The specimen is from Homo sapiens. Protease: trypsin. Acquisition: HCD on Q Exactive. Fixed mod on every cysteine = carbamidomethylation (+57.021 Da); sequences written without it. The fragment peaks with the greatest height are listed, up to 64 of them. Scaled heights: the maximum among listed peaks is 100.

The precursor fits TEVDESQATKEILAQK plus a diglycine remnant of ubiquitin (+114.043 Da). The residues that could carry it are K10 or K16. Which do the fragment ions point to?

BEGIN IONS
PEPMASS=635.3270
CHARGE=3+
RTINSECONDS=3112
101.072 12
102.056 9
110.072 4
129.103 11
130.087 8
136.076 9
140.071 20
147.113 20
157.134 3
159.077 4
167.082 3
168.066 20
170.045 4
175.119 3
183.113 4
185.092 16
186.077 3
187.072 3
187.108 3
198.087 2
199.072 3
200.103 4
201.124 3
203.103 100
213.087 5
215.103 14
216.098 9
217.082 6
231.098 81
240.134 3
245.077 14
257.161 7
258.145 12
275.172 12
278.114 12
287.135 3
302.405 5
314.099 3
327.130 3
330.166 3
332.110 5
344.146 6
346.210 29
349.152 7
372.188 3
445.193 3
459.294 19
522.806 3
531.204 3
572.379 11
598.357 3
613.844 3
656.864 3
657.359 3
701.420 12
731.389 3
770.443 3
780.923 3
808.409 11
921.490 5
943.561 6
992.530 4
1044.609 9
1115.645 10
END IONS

Localization to K10 is in line with y(1) at 147.113, y(3) at 346.210 and y(4) at 459.294; localization to K16 is not. The peptide is TEVDESQATK[+114.0429]EILAQK, with the modification on K10.

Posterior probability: 99%
Assignments:
imm(Q): 101.072
imm(E): 102.056
y(1)-H2O: 129.103
y(1)-NH3: 130.087
y(1): 147.113
VD-CO internal: 187.108
SQ-H2O internal: 198.087
ES-H2O internal: 199.072
QA internal: 200.103
a(2): 203.103
b(2)-H2O: 213.087
VD internal: 215.103
SQ internal: 216.098
ES internal: 217.082
b(2): 231.098
DE internal: 245.077
y(2)-H2O: 257.161
y(2)-NH3: 258.145
y(2): 275.172
SQA internal: 287.135
DES-H2O internal: 314.099
b(3): 330.166
DES internal: 332.110
EVD internal: 344.146
y(3): 346.210
K[+114.0429]E internal: 372.188
b(4): 445.193
y(4): 459.294
y(8)++: 522.806
y(5): 572.379
K[+114.0429]EIL internal: 598.357
y(10)-NH3++: 613.844
y(11)-H2O++: 656.864
y(11)-NH3++: 657.359
y(6): 701.420
y(7): 943.561
y(8): 1044.609
y(9): 1115.645